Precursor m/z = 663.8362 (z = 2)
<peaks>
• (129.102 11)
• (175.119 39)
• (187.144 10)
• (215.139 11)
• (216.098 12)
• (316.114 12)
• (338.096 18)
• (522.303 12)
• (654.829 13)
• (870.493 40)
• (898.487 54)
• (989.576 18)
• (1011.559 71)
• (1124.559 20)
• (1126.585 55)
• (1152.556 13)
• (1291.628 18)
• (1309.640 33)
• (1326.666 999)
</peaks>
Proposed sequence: HM(+15.99)APTPLGMSIR [0.45] or HMAPTPLGM(+15.99)SIR [0.15]
Localization is not certain.
Ion assignments for the leading candidate: {"y1 +R": 175.119, "b11": 1152.556, "a11": 1124.559, "p-H2O++": 654.829, "p": 1326.666}

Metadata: Taxonomy: Candidatus Nitrosocaldus cavascurensis. Sample details: material: cell membrane fraction; medium: freshwater medium with 1 mM ammonium chloride and 1 mM pyruvate; setting: bioreactor batch culture at 68 °C, pH 7.0; extract: n-dodecyl-beta-D-maltoside solubilized membrane proteins, blue-native PAGE gel bands. Enzyme: trypsin. Acquired on Q Exactive HF. Charge deconvolution was applied to those fragments whose charge was readable.